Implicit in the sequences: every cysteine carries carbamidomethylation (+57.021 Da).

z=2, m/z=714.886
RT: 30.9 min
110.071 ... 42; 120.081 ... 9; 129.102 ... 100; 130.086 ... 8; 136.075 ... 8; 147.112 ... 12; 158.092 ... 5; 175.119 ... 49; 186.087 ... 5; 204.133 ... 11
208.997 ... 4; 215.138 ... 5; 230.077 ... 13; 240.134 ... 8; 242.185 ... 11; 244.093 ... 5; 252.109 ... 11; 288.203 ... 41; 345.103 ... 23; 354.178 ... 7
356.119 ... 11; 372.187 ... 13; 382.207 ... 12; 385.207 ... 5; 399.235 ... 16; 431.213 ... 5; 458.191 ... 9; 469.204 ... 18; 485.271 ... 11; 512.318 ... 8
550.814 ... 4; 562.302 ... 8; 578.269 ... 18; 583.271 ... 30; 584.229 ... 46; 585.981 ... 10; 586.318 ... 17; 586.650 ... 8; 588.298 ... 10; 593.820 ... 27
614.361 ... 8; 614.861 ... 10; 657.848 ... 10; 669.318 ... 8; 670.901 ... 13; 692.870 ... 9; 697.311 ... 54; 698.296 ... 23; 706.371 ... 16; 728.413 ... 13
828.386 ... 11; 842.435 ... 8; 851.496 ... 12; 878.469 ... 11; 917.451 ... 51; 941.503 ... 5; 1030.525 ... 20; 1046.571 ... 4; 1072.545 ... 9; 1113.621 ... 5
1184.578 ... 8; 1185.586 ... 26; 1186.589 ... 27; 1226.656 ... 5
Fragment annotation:
m/z 175.12: y1 +R
m/z 578.27: y5
m/z 917.45: y8 +PLE
m/z 1030.53: y9 +L
m/z 593.82: y10++ +R
m/z 399.24: b3 +IER
m/z 512.32: b4 +L
m/z 851.50: b7 +PLE
m/z 562.30: b10++ +GNT
m/z 158.09: y1-NH3
m/z 382.21: b3-NH3
m/z 215.14: a2
m/z 706.37: precursor-NH3++
Proposed sequence: IERLPLEGNTMR
Probability correct: 0.99
PTMs: none | Formula: C60H105N19O19S | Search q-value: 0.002 | Protein match: Nidogen-1 (NID1, P14543) | Organism: Homo sapiens | Neutral mass: 1427.757 Da | Order not fixed by the main ion series: I1-E2, P5-E7, G8-T10

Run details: The sample is from Homo sapiens. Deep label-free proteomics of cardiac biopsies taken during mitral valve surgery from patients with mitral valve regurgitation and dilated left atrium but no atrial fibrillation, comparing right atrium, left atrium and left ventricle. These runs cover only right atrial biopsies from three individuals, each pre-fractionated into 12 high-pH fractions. Digestion of the proteins employed trypsin. Setup: Q Exactive, HCD.